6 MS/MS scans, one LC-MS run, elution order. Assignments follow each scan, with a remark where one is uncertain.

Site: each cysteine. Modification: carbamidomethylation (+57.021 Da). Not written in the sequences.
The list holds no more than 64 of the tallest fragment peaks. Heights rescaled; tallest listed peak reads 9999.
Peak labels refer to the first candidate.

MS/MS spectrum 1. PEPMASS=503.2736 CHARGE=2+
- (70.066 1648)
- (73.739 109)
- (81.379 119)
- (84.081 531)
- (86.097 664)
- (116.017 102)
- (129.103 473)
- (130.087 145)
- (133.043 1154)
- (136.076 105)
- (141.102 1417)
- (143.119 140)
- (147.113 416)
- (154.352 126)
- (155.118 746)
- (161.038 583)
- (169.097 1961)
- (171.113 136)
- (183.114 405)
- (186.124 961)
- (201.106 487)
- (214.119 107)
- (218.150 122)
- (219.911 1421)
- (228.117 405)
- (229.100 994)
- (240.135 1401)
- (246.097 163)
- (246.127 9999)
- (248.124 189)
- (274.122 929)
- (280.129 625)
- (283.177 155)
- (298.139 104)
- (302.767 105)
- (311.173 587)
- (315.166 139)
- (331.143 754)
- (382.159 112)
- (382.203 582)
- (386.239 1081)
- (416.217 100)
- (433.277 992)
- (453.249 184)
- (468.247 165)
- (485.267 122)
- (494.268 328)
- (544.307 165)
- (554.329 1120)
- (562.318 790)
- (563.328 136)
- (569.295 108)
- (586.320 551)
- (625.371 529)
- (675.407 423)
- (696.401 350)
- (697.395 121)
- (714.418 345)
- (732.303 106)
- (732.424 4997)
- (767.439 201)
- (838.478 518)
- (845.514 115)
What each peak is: none
Match: no confident match

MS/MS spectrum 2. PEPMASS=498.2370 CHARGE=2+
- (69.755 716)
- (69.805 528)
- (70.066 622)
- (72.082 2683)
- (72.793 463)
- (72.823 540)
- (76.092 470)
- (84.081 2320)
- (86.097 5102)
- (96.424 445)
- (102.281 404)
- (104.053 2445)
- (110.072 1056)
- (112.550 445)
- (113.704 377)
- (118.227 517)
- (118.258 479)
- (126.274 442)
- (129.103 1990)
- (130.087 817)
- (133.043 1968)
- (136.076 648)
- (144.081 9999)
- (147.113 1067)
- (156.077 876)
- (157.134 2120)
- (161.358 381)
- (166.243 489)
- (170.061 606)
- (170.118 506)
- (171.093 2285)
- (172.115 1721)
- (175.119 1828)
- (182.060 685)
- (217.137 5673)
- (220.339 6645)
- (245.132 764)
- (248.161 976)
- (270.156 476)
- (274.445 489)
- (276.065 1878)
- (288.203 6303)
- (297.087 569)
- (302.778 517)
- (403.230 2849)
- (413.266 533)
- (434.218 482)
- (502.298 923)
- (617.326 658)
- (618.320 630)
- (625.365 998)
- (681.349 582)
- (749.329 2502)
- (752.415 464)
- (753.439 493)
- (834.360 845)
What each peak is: none
Match: unknown

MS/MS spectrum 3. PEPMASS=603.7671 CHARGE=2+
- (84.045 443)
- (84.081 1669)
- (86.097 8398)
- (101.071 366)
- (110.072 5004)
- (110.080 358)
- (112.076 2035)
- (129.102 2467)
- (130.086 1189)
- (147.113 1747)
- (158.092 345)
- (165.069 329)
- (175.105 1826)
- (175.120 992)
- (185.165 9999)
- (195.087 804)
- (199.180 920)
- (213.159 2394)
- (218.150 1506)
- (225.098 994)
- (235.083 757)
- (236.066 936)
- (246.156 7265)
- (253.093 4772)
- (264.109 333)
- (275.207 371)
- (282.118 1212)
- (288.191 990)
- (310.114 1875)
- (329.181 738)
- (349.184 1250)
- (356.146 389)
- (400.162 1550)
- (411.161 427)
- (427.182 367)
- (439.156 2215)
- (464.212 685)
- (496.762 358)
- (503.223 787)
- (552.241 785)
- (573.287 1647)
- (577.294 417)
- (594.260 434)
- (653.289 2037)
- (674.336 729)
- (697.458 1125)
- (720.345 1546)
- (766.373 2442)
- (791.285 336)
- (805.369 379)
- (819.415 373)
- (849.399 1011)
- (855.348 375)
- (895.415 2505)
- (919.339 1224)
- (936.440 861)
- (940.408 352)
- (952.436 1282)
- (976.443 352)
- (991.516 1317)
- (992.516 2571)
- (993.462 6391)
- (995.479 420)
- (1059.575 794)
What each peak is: none
Match: none found

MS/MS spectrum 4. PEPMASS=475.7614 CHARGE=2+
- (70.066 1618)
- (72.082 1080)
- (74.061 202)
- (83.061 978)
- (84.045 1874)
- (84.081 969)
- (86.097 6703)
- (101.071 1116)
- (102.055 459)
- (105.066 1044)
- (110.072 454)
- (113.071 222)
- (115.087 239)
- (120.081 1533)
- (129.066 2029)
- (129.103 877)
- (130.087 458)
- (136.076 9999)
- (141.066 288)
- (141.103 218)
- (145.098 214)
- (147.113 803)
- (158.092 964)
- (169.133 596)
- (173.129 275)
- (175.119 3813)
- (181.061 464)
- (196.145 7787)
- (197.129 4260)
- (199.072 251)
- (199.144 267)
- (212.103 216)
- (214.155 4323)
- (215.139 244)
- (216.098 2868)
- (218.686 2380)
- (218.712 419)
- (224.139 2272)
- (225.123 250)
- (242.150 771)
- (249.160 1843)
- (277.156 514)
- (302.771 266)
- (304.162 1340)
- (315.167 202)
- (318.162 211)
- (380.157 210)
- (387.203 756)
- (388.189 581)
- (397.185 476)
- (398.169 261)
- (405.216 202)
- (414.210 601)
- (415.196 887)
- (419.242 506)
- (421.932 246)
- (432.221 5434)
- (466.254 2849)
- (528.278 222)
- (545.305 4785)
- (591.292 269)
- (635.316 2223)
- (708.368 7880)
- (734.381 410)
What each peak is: none
Match: unknown

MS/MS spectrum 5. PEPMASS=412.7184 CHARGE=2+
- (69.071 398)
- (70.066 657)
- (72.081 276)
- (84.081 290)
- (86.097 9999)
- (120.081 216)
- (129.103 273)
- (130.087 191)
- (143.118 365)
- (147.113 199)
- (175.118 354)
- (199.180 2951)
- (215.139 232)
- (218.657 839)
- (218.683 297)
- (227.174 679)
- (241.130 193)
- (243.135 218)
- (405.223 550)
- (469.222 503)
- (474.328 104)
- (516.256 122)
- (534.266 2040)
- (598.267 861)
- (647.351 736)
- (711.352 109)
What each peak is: none
Match: none found

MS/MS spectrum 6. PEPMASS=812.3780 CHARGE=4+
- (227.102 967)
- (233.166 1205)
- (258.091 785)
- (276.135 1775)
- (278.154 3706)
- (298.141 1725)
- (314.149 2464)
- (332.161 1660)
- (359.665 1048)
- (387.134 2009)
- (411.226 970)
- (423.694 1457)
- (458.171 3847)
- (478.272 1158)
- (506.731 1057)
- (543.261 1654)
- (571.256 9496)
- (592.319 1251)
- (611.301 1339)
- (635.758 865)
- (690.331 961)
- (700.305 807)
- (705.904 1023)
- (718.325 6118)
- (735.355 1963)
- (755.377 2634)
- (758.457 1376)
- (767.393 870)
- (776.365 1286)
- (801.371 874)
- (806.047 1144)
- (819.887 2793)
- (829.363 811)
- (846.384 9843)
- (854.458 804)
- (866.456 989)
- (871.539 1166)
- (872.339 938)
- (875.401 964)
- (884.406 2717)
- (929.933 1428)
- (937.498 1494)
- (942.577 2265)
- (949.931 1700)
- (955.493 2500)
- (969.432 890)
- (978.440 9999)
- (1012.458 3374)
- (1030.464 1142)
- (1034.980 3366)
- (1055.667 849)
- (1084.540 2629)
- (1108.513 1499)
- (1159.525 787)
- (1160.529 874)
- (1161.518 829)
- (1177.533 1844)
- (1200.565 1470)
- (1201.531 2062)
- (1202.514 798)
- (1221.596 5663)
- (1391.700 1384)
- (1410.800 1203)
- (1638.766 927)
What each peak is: none
Match: no reliable match
Part of the spectrum fits: CPEALFQPSFLGMESCGIHETVYNSIMK, charge 4, m/z 812.12; its peaks: b2 258.091, y2 278.154, b3 387.134, b4 458.171, y4 478.272, b5 571.256, b6 718.325, y6 755.377, b7 846.384, y8 955.493, b9 1030.464, y9 1084.540, b10 1177.533, y10 1221.596, y12 1391.700, y14 1638.766

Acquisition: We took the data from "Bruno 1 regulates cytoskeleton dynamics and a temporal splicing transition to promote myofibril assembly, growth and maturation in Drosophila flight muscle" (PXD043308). This one is from Drosophila melanogaster. The study examines how the CELF family RNA-binding protein Bruno 1 (Bru1) controls myofibril assembly, growth and maturation and a developmental splicing transition in Drosophila indirect flight muscle. Whole-proteome label-free mass spectrometry compared control (w1118) and bru1 mutant (bru1M2) flight muscle at 72 h after puparium formation and in 1-day adults, with 4 biological replicates per genotype, alongside mRNA-Seq. Proteins were digested with trypsin. Acquired on Q Exactive HF with HCD.